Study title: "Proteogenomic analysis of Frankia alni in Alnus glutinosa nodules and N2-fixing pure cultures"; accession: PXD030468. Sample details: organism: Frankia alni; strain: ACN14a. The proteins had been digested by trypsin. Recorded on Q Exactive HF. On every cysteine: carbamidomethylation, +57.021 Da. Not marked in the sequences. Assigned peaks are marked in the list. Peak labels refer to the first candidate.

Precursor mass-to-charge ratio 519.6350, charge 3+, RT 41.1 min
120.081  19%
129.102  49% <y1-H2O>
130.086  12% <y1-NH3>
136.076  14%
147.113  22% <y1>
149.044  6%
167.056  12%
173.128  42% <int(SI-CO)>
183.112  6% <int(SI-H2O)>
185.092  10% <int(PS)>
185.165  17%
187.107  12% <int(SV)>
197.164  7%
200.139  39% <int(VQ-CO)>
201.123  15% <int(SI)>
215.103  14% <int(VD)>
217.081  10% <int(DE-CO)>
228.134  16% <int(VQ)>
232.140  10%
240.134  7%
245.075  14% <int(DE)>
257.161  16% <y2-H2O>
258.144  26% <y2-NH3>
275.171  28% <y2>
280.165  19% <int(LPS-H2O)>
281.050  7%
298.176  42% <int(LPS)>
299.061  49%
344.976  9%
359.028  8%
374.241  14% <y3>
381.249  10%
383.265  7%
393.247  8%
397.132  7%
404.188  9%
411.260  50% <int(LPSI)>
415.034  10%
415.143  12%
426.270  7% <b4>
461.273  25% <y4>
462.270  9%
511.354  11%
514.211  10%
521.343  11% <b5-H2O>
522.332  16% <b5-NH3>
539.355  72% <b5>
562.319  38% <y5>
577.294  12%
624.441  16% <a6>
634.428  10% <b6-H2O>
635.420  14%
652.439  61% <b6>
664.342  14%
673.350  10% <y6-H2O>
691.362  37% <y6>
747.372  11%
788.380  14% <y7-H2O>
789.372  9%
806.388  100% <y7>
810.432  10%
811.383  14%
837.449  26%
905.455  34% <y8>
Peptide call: KLPSILVDETSVQK (confidence 99%)
Elemental formula: C69H121N17O23
Calculated monoisotopic mass: 1555.8821 Da
Error: +0.7 ppm
Cleavages seen: 10 of 13